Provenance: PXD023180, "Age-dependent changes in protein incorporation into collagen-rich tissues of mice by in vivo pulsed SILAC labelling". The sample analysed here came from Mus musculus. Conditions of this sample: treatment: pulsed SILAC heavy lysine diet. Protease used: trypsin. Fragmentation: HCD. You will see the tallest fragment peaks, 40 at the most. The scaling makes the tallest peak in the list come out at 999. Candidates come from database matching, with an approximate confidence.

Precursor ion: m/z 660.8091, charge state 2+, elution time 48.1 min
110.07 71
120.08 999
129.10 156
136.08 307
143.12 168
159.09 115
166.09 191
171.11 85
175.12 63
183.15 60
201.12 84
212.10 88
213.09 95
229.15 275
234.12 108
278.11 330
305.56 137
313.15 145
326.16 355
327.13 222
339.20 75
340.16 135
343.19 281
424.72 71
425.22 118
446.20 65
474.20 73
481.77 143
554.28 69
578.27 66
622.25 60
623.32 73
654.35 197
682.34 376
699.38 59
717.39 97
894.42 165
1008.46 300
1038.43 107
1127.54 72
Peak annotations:
* 166.09 = y1
* 313.15 = y2
* 343.19 = b2
* 554.28 = b4
* 682.34 = b5
* 894.42 = b7
* 1008.46 = b8
* 578.27 = b9++
* 622.25 = y5-NH3
* 326.16 = b2-NH3
* 654.35 = a5
* 212.10 = int(PN)
* 213.09 = int(PD)
* 327.13 = int(PDN)
* 340.16 = int(PNQ)
* 474.20 = int(PDNF)
* 120.08 = immonium F
* 159.09 = immonium W
Top hit: WRPNQPDNFF
Confidence in the match: 0.99
Modified residues: none
Chemical formula: C62H81N17O16
Intensity explained: 59%
Bond coverage: 6 of 9
From protein: Aggrecan core protein (Acan, Q61282)
Location: 2003-2012
Protein's organism: Mus musculus
Specificity: one end was not made by the enzyme
Order taken from the database: W1-R2, P3-N4, P6-D7